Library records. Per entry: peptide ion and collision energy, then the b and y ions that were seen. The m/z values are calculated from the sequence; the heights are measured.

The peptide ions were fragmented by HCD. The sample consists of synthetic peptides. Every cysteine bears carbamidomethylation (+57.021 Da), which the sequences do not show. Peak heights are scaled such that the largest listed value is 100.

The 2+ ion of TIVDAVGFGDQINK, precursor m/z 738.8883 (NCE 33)
	{1262.638, 25} (y12)
	{1163.569, 26} (y11)
	{1048.542, 18} (y10)
	{977.505, 29} (y9)
	{878.437, 92} (y8)
	{821.415, 21} (y7)
	{803.430, 5} (b8)
	{674.347, 30} (y6)
	{617.325, 12} (y5)
	{502.298, 12} (y4)
	{500.271, 17} (b5)
	{429.234, 12} (b4)
	{374.240, 13} (y3)
	{314.207, 8} (b3)
	{261.156, 28} (y2)
	{215.139, 100} (b2)
	{147.113, 36} (y1)

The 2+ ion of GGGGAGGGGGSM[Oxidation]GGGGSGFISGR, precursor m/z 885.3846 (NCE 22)
	{1538.629, 10} (b21)
	{1470.639, 8} (y18)
	{1451.597, 26} (b20)
	{1413.618, 14} (y17)
	{1356.596, 18} (y16)
	{1338.513, 11} (b19)
	{1299.575, 17} (y15)
	{1242.553, 12} (y14)
	{1185.532, 11} (y13)
	{1134.423, 7} (b17)
	{1098.500, 18} (y12)
	{990.369, 7} (b15)
	{951.464, 43} (y11)
	{933.348, 7} (b14)
	{894.443, 22} (y10)
	{856.874, 11} (y22++)
	{837.421, 27} (y9)
	{828.363, 41} (y21++)
	{819.305, 16} (b12)
	{799.852, 19} (y20++)
	{780.400, 15} (y8)
	{771.342, 23} (y19++)
	{735.823, 46} (y18++)
	{723.378, 7} (y7)
	{707.312, 24} (y17++)
	{672.270, 6} (b11)
	{636.346, 22} (y6)
	{585.238, 5} (b10)
	{579.325, 10} (y5)
	{528.216, 5} (b9)
	{471.195, 7} (b8)
	{432.257, 28} (y4)
	{414.173, 9} (b7)
	{357.152, 13} (b6)
	{319.172, 100} (y3)
	{300.130, 9} (b5)
	{232.140, 35} (y2)
	{175.119, 12} (y1)

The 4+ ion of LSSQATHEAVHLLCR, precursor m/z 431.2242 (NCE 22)
	{717.867, 2} (y12++)
	{653.838, 9} (y11++)
	{618.319, 4} (y10++)
	{581.286, 2} (b11++)
	{567.795, 5} (y9++)
	{561.318, 4} (y4)
	{536.935, 100} (y14+++)
	{507.925, 57} (y13+++)
	{499.266, 2} (y8++)
	{487.251, 2} (b5)
	{478.914, 4} (y12+++)
	{448.234, 3} (y3)
	{436.228, 2} (y11+++)
	{425.554, 1} (b12+++)
	{412.549, 1} (y10+++)
	{378.866, 1} (y9+++)
	{349.692, 3} (y5++)
	{201.123, 8} (b2)
	{175.119, 1} (y1)

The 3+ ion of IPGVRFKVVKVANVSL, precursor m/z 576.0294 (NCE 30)
	{996.635, 5} (b9)
	{829.514, 4} (y8)
	{806.998, 98} (y15++)
	{798.498, 50} (b7)
	{797.993, 44} (b15++)
	{758.472, 26} (y14++)
	{754.477, 67} (b14++)
	{730.446, 4} (y7)
	{704.943, 29} (b13++)
	{670.404, 8} (b6)
	{647.922, 9} (b12++)
	{612.403, 6} (b11++)
	{562.869, 4} (b10++)
	{523.335, 13} (b5)
	{449.287, 6} (b8++)
	{432.245, 3} (y4)
	{318.202, 4} (y3)
	{268.166, 2} (b3)
	{219.134, 100} (y2)
	{211.144, 14} (b2)
	{132.102, 76} (y1)

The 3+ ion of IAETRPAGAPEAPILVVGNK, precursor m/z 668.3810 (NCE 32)
	{1432.816, 1} (y15)
	{1374.738, 2} (b14)
	{1264.726, 1} (y13)
	{1261.654, 1} (b13)
	{1164.601, 26} (b12)
	{1093.564, 26} (b11)
	{1039.615, 9} (y10)
	{964.521, 1} (b10)
	{945.526, 27} (y19++)
	{910.007, 25} (y18++)
	{867.468, 100} (b9)
	{845.486, 10} (y17++)
	{839.535, 88} (y8)
	{796.431, 12} (b8)
	{794.962, 2} (y16++)
	{742.482, 18} (y7)
	{739.410, 3} (b7)
	{716.912, 1} (y15++)
	{687.872, 5} (b14++)
	{631.330, 7} (b13++)
	{629.398, 54} (y6)
	{604.356, 1} (y12++)
	{582.804, 10} (b12++)
	{571.320, 15} (b5)
	{568.837, 36} (y11++)
	{547.285, 14} (b11++)
	{516.314, 38} (y5)
	{482.764, 11} (b10++)
	{455.790, 6} (y9++)
	{434.238, 15} (b9++)
	{420.271, 65} (y8++)
	{417.246, 64} (y4)
	{415.219, 1} (b4)
	{398.719, 3} (b8++)
	{371.745, 1} (y7++)
	{370.208, 2} (b7++)
	{334.690, 1} (b6++)
	{318.177, 43} (y3)
	{314.171, 5} (b3)
	{286.164, 1} (b5++)
	{261.156, 13} (y2)
	{185.128, 43} (b2)
	{147.113, 8} (y1)

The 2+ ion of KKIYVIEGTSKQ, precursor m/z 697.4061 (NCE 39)
	{1265.710, 7} (y11)
	{1137.615, 24} (y10)
	{1119.641, 13} (b10)
	{1032.609, 7} (b9)
	{1024.531, 28} (y9)
	{931.561, 7} (b8)
	{874.540, 12} (b7)
	{861.468, 25} (y8)
	{762.399, 45} (y7)
	{745.497, 18} (b6)
	{649.315, 49} (y6)
	{632.413, 46} (b5)
	{533.345, 27} (b4)
	{520.273, 71} (y5)
	{463.251, 22} (y4)
	{370.281, 80} (b3)
	{362.203, 59} (y3)
	{275.171, 96} (y2)
	{257.197, 100} (b2)
	{147.076, 98} (y1)

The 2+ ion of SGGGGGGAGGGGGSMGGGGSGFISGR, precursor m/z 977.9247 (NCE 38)
	{1525.681, 10} (y19)
	{1454.644, 60} (y18)
	{1397.623, 36} (y17)
	{1340.601, 28} (y16)
	{1283.580, 21} (y15)
	{1226.558, 16} (y14)
	{1169.537, 18} (y13)
	{1082.505, 44} (y12)
	{951.464, 100} (y11)
	{894.443, 39} (y10)
	{837.421, 31} (y9)
	{780.400, 21} (y8)
	{723.378, 16} (y7)
	{636.346, 27} (y6)
	{579.325, 17} (y5)
	{432.257, 35} (y4)
	{430.168, 11} (b7)
	{373.147, 8} (b6)
	{319.172, 84} (y3)
	{316.125, 11} (b5)
	{259.104, 8} (b4)
	{232.140, 42} (y2)
	{202.082, 14} (b3)
	{175.119, 59} (y1)
	{145.061, 7} (b2)

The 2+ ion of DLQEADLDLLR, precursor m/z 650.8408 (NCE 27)
	{1072.563, 28} (y9)
	{1013.479, 1} (b9)
	{944.505, 100} (y8)
	{900.395, 1} (b8)
	{815.462, 82} (y7)
	{785.368, 2} (b7)
	{744.425, 59} (y6)
	{672.284, 4} (b6)
	{629.398, 29} (y5)
	{593.327, 1} (y10++)
	{557.257, 7} (b5)
	{536.785, 23} (y9++)
	{516.314, 30} (y4)
	{486.219, 17} (b4)
	{408.235, 2} (y7++)
	{401.287, 17} (y3)
	{357.177, 27} (b3)
	{315.203, 1} (y5++)
	{288.203, 12} (y2)
	{229.118, 40} (b2)
	{175.119, 14} (y1)

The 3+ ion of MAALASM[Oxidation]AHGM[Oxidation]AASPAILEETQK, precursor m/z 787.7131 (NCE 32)
	{1461.725, 6} (y14)
	{1257.668, 6} (y12)
	{1186.631, 7} (y11)
	{1115.594, 13} (y10)
	{1080.027, 7} (y21++)
	{1044.509, 11} (y20++)
	{1028.562, 22} (y9)
	{987.967, 15} (y19++)
	{952.448, 12} (y18++)
	{931.509, 8} (y8)
	{860.472, 11} (y7)
	{835.414, 5} (y16++)
	{799.896, 9} (y15++)
	{747.388, 28} (y6)
	{731.366, 7} (y14++)
	{634.304, 20} (y5)
	{552.735, 2} (b11++)
	{514.785, 9} (y9++)
	{505.262, 16} (y4)
	{458.243, 15} (b5)
	{387.206, 10} (b4)
	{376.219, 19} (y3)
	{275.171, 8} (y2)
	{274.122, 100} (b3)
	{203.085, 85} (b2)
	{147.113, 11} (y1)

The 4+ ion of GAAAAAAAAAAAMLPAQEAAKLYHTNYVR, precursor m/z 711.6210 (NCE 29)
	{1109.576, 15} (y20++)
	{1074.057, 14} (y19++)
	{1038.538, 27} (y18++)
	{1003.020, 28} (y17++)
	{952.464, 10} (y7)
	{937.500, 29} (y16++)
	{890.455, 6} (b28+++)
	{880.958, 100} (y15++)
	{857.432, 6} (b27+++)
	{839.437, 13} (b12)
	{832.431, 10} (y14++)
	{796.913, 10} (y13++)
	{789.400, 10} (y6)
	{768.400, 6} (b11)
	{763.732, 6} (y21+++)
	{740.053, 5} (y20+++)
	{732.883, 6} (y12++)
	{731.381, 5} (b24+++)
	{716.374, 8} (y19+++)
	{697.363, 12} (b10)
	{692.695, 14} (y18+++)
	{652.341, 6} (y5)
	{632.844, 3} (y10++)
	{626.326, 10} (b9)
	{625.336, 4} (y16+++)
	{587.641, 14} (y15+++)
	{555.290, 10} (y14+++)
	{555.289, 10} (b8)
	{484.251, 12} (b7)
	{413.214, 16} (b6)
	{342.177, 23} (b5)
	{271.140, 21} (b4)
	{200.103, 28} (b3)
	{175.119, 11} (y1)
	{136.074, 25} (imm. Y)
	{129.066, 10} (b2)

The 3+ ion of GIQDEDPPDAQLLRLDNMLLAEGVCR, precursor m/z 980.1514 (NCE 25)
	{1392.664, 1} (b13)
	{1390.682, 1} (y12)
	{1384.671, 2} (y24++)
	{1320.641, 14} (y23++)
	{1279.580, 1} (b12)
	{1277.598, 1} (y11)
	{1263.128, 5} (y22++)
	{1224.607, 1} (b22++)
	{1198.607, 18} (y21++)
	{1166.496, 1} (b11)
	{1162.571, 3} (y10)
	{1160.086, 1} (b21++)
	{1141.093, 100} (y20++)
	{1124.568, 1} (b20++)
	{1092.567, 9} (y19++)
	{1068.026, 1} (b19++)
	{1048.528, 1} (y9)
	{1044.040, 3} (y18++)
	{1038.438, 1} (b10)
	{1011.483, 1} (b18++)
	{986.527, 7} (y17++)
	{967.400, 1} (b9)
	{951.008, 2} (y16++)
	{945.963, 1} (b17++)
	{888.942, 1} (b16++)
	{886.979, 3} (y15++)
	{831.428, 1} (b15++)
	{830.437, 2} (y14++)
	{804.403, 6} (y7)
	{774.886, 2} (b14++)
	{773.895, 4} (y13++)
	{755.321, 1} (b7)
	{691.319, 7} (y6)
	{658.268, 15} (b6)
	{620.282, 3} (y5)
	{543.241, 8} (b5)
	{491.239, 5} (y4)
	{459.247, 1} (y8++)
	{434.218, 1} (y3)
	{414.198, 7} (b4)
	{346.163, 1} (y6++)
	{335.150, 1} (y2)
	{299.171, 15} (b3)
	{175.119, 1} (y1)
	{171.113, 8} (b2)

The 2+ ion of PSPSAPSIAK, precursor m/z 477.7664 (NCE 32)
	{857.473, 36} (y9)
	{770.441, 100} (y8)
	{673.388, 39} (y7)
	{586.356, 23} (y6)
	{515.319, 42} (y5)
	{429.240, 25} (y9++)
	{385.724, 99} (y8++)
	{218.150, 16} (y2)
	{185.092, 76} (b2)
	{147.113, 65} (y1)

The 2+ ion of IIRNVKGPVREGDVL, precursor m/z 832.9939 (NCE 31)
	{1282.711, 5} (y12)
	{1069.600, 2} (y10)
	{941.505, 5} (y9)
	{776.452, 32} (y14++)
	{767.447, 7} (b14++)
	{724.483, 4} (b6)
	{719.910, 2} (y13++)
	{717.912, 100} (b13++)
	{631.888, 4} (b11++)
	{596.388, 2} (b5)
	{567.367, 4} (b10++)
	{383.277, 6} (b3)
	{227.175, 2} (b2)